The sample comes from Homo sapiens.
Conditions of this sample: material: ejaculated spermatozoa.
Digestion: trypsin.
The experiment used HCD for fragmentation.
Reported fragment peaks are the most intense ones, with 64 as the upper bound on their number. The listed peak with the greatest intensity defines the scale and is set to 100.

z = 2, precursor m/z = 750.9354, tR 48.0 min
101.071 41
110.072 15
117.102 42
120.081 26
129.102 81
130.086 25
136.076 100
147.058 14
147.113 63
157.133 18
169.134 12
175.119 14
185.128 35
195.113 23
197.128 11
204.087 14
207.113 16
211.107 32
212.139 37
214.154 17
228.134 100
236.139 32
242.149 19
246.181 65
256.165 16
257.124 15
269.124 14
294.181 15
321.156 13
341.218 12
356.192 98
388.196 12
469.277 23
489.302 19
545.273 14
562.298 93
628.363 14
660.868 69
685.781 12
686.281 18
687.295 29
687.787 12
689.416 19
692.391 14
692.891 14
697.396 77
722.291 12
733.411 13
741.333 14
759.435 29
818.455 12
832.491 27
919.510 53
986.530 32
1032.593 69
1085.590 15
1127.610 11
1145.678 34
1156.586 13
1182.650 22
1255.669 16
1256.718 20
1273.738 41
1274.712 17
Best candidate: VQQILTESLKDVK [almost certain, 99%]
Elemental formula: C66H117N17O22 | Explained intensity: 44% | Bond coverage: 9 of 12 | Taxon: Homo sapiens
Peak labels:
ion	m/z
Q immonium	101.071
y1-18	129.102
y1-17	130.086
y1	147.113
b2-17	211.107
b2	228.134
y2	246.181
b3	356.192
b4	469.277
y4	489.302
y11-18^2	628.363
y6	689.416
y12-18^2	692.391
y12-17^2	692.891
y7	818.455
y8	919.510
y9	1032.593
y10	1145.678
y11-17	1256.718
y11	1273.738